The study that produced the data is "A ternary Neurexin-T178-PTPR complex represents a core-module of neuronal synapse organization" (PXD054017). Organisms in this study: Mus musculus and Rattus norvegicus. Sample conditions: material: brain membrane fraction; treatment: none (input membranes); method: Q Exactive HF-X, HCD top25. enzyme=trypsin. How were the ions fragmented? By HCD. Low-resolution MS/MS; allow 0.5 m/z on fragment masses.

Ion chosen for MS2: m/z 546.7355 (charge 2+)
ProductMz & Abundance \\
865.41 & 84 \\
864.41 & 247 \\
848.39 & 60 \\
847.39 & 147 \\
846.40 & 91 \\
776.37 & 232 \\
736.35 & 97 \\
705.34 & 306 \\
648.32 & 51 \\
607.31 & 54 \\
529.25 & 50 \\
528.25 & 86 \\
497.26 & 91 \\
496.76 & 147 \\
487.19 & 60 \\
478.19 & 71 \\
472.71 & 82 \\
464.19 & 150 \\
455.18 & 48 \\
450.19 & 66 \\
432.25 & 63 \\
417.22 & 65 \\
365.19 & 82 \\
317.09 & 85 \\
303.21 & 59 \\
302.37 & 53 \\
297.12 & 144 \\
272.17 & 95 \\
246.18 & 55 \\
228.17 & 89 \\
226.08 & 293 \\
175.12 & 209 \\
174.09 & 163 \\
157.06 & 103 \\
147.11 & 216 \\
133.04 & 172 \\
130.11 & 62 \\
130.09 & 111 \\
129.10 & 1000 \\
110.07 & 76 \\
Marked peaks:
  175.12 y1
  246.18 y2
  648.32 b5
  705.34 b6
  776.37 b7
  847.39 b8
  228.17 y2-H2O
  848.39 b8 isotope
ID: MEEEEGAAAR
Assignment confidence: medium, 70%
Close rivals: EDGTDAEQAR selected as M+1 (very low, 10%)
Different peptides fit this precursor.
Measured neutral mass: 1091.456 Da